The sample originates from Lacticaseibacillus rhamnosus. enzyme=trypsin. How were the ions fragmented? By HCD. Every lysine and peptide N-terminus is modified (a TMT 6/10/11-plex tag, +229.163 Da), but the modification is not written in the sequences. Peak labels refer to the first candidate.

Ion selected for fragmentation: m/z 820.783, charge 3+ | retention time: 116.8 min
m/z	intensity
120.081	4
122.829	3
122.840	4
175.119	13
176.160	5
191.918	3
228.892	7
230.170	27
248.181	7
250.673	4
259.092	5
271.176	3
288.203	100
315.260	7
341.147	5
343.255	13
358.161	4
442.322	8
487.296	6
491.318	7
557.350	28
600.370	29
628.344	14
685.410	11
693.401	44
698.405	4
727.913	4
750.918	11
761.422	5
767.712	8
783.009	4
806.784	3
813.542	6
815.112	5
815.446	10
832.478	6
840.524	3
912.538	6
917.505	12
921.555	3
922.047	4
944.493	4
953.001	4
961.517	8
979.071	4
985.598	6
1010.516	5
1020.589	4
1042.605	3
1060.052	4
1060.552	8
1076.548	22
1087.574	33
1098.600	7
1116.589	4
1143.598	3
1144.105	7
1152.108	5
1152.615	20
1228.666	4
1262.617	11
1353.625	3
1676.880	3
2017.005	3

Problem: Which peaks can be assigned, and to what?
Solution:
120.081: immonium F
175.119: y1
230.170: tag ion
271.176: y2-NH3
288.203: y2
315.260: a1
341.147: internal-PQD
343.255: b1
442.322: b2
557.350: b3
600.370: y8^2
628.344: y5
685.410: b4
693.401: y10^2
698.405: internal-KPQD
815.112: prec-NH3^3
815.446: b5-NH3
832.478: b5
944.493: b6-NH3
961.517: b6
985.598: y6

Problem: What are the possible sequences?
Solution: IVDQFENADTIKPQDLR [high]

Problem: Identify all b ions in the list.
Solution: b1, b2, b3, b4, b5 and b6.

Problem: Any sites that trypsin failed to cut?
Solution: Missed sites: 0.

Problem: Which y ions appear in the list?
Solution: y1, y2, y5, y6, y8 and y10.

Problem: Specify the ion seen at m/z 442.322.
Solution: The signal at m/z 442.322 is annotated b2: the first 2 residues (IV), charge 1+.